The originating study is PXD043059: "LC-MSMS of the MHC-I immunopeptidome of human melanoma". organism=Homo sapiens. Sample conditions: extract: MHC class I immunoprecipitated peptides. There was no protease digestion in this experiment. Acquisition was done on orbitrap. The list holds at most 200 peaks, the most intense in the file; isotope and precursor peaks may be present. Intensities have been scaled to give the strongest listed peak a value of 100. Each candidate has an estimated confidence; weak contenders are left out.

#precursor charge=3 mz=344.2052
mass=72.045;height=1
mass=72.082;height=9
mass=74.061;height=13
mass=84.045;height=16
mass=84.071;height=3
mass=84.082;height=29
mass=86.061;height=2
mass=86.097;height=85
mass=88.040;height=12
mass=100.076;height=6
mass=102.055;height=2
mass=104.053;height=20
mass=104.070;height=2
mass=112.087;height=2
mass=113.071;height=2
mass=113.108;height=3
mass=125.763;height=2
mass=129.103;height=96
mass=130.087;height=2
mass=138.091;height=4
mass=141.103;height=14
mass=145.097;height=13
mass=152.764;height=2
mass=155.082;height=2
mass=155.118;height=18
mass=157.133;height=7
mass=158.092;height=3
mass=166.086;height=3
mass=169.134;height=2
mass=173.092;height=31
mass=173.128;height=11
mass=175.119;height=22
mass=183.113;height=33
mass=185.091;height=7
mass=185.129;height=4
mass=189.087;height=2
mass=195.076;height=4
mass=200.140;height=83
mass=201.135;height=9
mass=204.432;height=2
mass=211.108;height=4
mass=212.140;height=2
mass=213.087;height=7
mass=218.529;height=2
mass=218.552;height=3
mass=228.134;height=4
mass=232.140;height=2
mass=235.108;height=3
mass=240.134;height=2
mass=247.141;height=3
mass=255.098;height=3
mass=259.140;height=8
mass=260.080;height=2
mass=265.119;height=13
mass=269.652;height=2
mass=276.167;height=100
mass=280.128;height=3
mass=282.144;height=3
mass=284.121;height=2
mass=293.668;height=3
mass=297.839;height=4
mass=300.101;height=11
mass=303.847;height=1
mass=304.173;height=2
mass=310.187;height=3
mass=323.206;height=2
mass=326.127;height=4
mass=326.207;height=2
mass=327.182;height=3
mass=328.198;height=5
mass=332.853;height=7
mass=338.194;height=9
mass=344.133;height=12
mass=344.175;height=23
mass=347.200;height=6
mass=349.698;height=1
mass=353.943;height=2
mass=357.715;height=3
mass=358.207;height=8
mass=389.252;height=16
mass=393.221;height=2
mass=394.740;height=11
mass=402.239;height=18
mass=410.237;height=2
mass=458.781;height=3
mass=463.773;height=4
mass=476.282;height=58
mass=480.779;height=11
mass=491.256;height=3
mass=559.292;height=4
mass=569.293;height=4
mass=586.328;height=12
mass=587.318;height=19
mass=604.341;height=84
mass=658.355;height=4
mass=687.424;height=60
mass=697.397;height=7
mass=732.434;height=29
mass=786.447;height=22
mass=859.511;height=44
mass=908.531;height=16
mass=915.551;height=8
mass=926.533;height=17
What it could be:
  NLAKQSITR (confidence 99%)
Error: +0.7 ppm | Intensity explained: 50% | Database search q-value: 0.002 | Source protein: Neuronal vesicle trafficking-associated protein 1 (NSG1, P42857) | Location: 151-159 | Protein's organism: Homo sapiens | Residues whose order the peaks leave open: none
Marked peaks: y(2) at 276.167 | L/I immonium at 86.097 | y(5) at 604.341 | a(2) at 200.140 | y(4) at 476.282 | K-NH3 immonium at 84.082 | y(6) at 732.434 | y(7)-NH3 at 786.447 | y(1) at 175.119 | y(5)-NH3 at 587.318 | y(7)^2 at 402.239 | y(3) at 389.252 | Q-NH3 immonium at 84.045 | T immonium at 74.061 | y(5)-H2O at 586.328 | y(6)-NH3^2 at 358.207 | y(2)-NH3 at 259.140 | int. LA-CO at 157.133 | int. AKQ at 328.198 | int. LA at 185.129 | b(2)-NH3 at 211.108 | b(2) at 228.134 | y(8)^2 at 458.781 | b(3)-NH3 at 282.144 | y(5)-H2O^2 at 293.668 | y(6)-H2O^2 at 357.715 | y(1)-NH3 at 158.092 | b(4)-NH3 at 410.237 | b(5)-NH3^2 at 269.652 | R-NH3 immonium at 112.087